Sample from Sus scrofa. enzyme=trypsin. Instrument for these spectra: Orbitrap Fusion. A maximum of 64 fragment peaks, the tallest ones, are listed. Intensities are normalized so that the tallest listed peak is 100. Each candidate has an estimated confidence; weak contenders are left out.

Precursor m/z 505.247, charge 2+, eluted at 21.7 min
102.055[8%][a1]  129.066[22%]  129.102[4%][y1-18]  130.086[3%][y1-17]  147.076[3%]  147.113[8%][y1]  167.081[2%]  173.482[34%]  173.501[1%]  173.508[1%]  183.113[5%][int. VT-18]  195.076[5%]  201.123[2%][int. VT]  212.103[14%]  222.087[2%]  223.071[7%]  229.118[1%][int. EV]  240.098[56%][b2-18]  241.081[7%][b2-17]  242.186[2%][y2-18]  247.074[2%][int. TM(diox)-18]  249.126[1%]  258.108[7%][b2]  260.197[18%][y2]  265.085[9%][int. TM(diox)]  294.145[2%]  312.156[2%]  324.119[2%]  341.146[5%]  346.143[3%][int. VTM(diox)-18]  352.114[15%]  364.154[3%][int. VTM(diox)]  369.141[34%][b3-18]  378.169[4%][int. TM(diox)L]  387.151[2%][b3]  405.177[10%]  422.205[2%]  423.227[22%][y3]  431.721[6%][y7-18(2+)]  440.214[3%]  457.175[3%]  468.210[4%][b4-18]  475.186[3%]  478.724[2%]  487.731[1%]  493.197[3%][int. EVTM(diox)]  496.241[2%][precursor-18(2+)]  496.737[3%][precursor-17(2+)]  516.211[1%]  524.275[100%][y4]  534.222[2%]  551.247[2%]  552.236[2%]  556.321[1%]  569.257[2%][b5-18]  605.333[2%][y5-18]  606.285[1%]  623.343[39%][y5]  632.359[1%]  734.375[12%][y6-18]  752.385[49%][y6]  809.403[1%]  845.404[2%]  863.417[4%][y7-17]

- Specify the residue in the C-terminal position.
  K, lysine.

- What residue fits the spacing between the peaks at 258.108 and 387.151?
  A difference of 129.043 is observed; it matches glutamate (E), residue mass 129.043.

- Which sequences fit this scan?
  EQEVTM(diox)LK, probability 0.90

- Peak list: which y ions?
  y1, y2, y3, y4, y5 and y6.